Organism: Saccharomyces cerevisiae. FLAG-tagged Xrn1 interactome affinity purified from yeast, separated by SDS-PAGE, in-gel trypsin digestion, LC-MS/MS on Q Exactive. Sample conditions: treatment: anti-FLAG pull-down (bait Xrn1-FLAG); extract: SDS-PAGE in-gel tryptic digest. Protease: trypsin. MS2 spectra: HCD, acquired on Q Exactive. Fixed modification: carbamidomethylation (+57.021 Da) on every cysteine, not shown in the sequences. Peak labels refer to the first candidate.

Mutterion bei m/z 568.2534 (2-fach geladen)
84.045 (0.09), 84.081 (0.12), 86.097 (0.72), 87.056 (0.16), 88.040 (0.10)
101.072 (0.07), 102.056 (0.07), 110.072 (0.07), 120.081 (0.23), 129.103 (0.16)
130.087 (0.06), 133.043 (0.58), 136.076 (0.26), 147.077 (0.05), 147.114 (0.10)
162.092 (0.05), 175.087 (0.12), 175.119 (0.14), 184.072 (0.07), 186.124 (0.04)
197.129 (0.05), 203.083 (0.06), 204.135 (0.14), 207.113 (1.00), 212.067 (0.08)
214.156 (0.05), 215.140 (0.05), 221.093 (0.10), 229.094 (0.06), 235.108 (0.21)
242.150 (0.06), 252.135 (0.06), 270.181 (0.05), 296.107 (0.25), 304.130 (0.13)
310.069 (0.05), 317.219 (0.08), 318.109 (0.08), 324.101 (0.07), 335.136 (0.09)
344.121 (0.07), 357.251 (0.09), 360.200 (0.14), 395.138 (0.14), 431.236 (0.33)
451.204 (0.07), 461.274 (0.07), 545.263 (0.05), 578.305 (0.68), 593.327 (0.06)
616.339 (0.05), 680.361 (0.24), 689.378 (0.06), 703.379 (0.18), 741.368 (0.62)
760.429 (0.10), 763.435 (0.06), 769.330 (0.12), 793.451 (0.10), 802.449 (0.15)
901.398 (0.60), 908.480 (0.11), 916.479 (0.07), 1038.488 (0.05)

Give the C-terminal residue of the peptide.
R, that is, arginine.

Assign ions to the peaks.
87.056: immonium N, 120.081: immonium F, 133.043: immonium C(cam), 136.076: immonium Y, 175.119: y1, 207.113: a2, 235.108: b2, 296.107: int(CY-CO), 324.101: int(CY), 360.200: y3, 395.138: b3, 431.236: y4, 451.204: y7++, 578.305: y5, 741.368: y6, 901.398: y7

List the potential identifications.
SFCYFAANR
P(correct): 0.99
Could also be: none
Probably mixed in: NNDISFEIGK, charge 2, m/z 568.78; its peaks: 147.114: y1, 204.135: y2, 229.094: b2, 317.219: y3, 344.121: b3, 593.327: y5, 680.361: y6, 793.451: y7